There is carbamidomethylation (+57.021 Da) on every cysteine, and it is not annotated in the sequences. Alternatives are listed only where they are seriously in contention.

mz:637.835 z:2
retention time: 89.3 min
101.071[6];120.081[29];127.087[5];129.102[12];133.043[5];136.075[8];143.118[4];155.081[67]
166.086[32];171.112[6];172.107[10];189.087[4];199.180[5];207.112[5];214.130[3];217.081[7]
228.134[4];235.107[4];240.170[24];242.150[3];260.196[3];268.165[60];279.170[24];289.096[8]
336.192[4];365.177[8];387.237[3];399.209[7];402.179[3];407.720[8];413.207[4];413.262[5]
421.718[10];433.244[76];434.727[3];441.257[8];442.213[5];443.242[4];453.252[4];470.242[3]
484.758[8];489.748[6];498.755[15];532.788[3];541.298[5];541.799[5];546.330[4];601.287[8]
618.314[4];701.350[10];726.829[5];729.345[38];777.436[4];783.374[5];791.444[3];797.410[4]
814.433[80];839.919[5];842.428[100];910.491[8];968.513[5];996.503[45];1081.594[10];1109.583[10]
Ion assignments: y1 +F 166.086, y2 +L 279.170, y3 +G 336.192, y4 +P 433.244, y5 +L 546.330, b2 +GR 214.130, b4 +QV 441.257, b5 +C 601.287, b6 +Q 729.345, b6^2 365.177, b7 +L 842.428, b7^2 421.718, b8^2 +P 470.242, b9 +G 996.503, b9^2 498.755, b10 +L 1109.583, b7-17^2 413.207, b9-18^2 489.748, a4 413.262, a6 701.350, a7 814.433, a9 968.513, a10 1081.594, int(PG-28) 127.087, int(GL-28) 143.118, int(PG) 155.081, int(GL) 171.112, int(QV) 228.134, int(QL) 242.150, int(LPG) 268.165, int(CQ) 289.096, int(CQL) 402.179, imm Q 101.071, imm F 120.081, imm C(cam) 133.043
Hits:
1. GRQVCQLPGLF, confident, 99%
PTMs: only the fixed ones | Calculated monoisotopic mass: 1273.6601 Da | Matched intensity: 80% | Backbone bonds with an ion: 8 of 10 | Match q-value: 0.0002 | Precursor neutral mass: 1273.655 Da | Residues whose order the peaks leave open: G1-R2, Q3-V4

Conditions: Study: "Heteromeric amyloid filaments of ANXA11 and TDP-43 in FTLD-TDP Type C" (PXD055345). Sampled organism(s): Homo sapiens. enzyme=chymotrypsin. Spectra were recorded on Q Exactive Plus using HCD fragmentation.